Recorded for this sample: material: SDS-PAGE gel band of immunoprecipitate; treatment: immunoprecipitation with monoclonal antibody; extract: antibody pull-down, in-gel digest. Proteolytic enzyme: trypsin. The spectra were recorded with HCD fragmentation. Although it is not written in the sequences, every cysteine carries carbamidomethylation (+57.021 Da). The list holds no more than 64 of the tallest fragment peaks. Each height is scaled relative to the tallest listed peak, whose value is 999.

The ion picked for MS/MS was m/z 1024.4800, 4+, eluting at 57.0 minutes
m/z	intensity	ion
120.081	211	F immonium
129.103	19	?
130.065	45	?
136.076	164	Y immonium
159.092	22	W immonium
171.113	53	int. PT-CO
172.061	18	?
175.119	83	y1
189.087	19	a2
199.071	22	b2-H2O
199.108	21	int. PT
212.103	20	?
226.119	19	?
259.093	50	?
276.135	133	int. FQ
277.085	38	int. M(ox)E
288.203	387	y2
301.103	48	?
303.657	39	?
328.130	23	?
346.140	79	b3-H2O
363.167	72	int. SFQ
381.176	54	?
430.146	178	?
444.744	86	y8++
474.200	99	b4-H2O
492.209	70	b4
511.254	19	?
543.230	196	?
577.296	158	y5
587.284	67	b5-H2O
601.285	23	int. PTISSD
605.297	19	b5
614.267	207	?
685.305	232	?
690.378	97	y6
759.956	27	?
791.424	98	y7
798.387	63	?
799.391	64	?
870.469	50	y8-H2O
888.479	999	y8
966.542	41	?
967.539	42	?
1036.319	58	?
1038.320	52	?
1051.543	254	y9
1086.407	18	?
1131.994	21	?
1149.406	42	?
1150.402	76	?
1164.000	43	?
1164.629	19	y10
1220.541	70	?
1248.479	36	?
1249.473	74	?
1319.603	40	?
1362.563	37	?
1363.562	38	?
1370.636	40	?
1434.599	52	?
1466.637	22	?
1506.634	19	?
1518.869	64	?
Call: ESFQIFLDELHEHGQLHSM(ox)SSWM(ox)ELYPTISSDIR, very likely
PTMs: oxidation on M19 and oxidation on M23; Molecular formula: C181H268N46O59S2; Precursor mass error: +2.0 ppm; Intensity explained: 60%; Bond coverage: 10 of 33; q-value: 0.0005; Observed mass: 4093.891 Da; Order not fixed by the main ion series: E1-Q4, F6-E24, S30-D32